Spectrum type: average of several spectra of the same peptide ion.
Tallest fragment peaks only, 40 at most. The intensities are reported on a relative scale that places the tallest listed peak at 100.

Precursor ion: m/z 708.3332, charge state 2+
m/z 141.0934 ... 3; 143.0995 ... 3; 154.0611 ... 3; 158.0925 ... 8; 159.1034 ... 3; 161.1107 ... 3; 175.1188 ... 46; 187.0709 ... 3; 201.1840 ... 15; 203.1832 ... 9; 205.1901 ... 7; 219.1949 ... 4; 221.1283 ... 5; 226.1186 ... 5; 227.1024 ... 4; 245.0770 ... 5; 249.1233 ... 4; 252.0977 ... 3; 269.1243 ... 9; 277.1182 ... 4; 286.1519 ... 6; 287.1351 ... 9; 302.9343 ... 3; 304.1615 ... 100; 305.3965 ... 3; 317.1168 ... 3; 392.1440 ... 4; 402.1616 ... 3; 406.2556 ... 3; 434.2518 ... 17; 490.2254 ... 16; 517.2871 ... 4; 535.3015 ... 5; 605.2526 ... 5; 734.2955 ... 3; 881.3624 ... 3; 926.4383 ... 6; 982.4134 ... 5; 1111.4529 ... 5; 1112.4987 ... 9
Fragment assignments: 158.09: y(1)-17, 175.12: y(1), 187.07: internal DA, 221.13: internal TF-28, 245.08: internal ED, 249.12: internal TF, 277.12: internal FE, 286.15: y(2)-18, 287.14: y(2)-17, 304.16: y(2), 392.14: internal FED, 402.16: y(3)-17, 406.26: a(1), 434.25: b(1), 490.23: y(4), 517.29: b(2)-18, 535.30: b(2), 605.25: y(5), 734.30: y(6), 881.36: y(7), 926.44: b(5), 982.41: y(8), 1112.50: b(7)
Top candidate: (+304.21)-ETFEDADER (prob. 99%)
PTMs: an iTRAQ 8-plex tag on the N-terminus
Share of listed intensity explained: 77%
Cleavages seen: 7 of 8
Protein match: Chaperonin 60 subunit alpha 1, chloroplastic (CPN60A1, P21238)
Taxon: Arabidopsis thaliana
Order taken from the database: A6-D7

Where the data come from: This sample is of Arabidopsis thaliana origin. Fragmentation mode: HCD.